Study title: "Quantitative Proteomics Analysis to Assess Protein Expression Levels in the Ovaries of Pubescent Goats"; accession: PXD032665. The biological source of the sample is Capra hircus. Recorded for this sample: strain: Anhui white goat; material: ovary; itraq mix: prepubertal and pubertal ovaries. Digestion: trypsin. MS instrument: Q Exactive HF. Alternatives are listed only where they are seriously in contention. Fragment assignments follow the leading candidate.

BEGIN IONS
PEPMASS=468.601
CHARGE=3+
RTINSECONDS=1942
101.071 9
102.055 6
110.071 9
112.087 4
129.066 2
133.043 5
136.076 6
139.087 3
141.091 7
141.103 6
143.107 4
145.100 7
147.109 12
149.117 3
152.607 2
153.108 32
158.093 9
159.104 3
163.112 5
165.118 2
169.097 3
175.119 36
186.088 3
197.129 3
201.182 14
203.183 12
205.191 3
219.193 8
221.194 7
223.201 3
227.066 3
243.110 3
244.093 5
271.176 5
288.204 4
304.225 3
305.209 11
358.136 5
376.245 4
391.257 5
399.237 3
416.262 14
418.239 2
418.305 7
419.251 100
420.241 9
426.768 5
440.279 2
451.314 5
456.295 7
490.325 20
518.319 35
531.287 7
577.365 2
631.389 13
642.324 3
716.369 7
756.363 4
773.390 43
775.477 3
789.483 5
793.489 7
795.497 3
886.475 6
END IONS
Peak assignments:
419.251,b1
773.390,y7
175.119,y1
518.319,b2
490.325,a2
416.262,y3
158.093,y1-NH3
101.071,immonium Q
531.287,y4
716.369,y6
886.475,y8
391.257,a1
244.093,internal QD
271.176,y2-NH3
358.136,internal GGQD
756.363,y7-NH3
288.204,y2
112.087,immonium R-NH3
642.324,y5-NH3
243.110,internal GGQ
186.088,internal GQ
399.237,y3-NH3
Assignment: [iTRAQ8plex]-NVLGGQDQLR
Assignment confidence: almost certain, 99%
Matched intensity: 56%; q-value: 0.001; Precursor neutral mass: 1402.781 Da; Residues the ladder does not order: G5-Q6